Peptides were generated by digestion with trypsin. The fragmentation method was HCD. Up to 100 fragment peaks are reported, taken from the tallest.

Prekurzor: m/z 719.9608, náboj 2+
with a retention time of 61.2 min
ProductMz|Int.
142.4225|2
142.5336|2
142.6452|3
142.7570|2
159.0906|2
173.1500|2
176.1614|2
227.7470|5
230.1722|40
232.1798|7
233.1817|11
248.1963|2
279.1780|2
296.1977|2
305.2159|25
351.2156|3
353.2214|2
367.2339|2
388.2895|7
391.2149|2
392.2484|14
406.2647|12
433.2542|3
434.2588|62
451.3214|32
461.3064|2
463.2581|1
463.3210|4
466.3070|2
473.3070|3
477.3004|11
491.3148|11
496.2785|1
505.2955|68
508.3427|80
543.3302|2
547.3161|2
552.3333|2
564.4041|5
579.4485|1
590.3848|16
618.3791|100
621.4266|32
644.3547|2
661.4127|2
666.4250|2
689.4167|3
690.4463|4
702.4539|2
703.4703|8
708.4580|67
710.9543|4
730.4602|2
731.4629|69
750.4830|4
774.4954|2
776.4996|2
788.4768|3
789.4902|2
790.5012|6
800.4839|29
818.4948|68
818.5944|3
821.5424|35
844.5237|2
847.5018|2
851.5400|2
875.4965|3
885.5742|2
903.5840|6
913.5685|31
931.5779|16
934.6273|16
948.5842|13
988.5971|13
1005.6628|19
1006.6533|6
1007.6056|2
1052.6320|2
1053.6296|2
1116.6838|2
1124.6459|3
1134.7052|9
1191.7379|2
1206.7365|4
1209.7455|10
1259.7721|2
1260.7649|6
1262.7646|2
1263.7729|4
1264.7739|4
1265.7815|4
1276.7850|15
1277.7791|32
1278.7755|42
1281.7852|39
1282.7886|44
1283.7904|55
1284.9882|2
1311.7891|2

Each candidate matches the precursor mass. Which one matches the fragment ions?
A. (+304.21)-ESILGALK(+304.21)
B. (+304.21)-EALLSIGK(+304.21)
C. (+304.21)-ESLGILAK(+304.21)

Best fit: B
Series b and y, matched ions: 5 for A, 14 for B and 4 for C.

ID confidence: very high
Fragment matches:
ion	m/z
cleaved tag	305.2159
a1	406.2647
b1	434.2588
y1	451.3214
a2	477.3004
y2-17	491.3148
b2	505.2955
y2	508.3427
a3	590.3848
b3	618.3791
y3	621.4266
y4-18	690.4463
a4	703.4703
y4	708.4580
precursor-18(2+)	710.9543
b4	731.4629
a5	790.5012
b5-18	800.4839
b5	818.4948
y5	821.5424
a6	903.5840
b6-18	913.5685
b6	931.5779
y6	934.6273
b7	988.5971
y7	1005.6628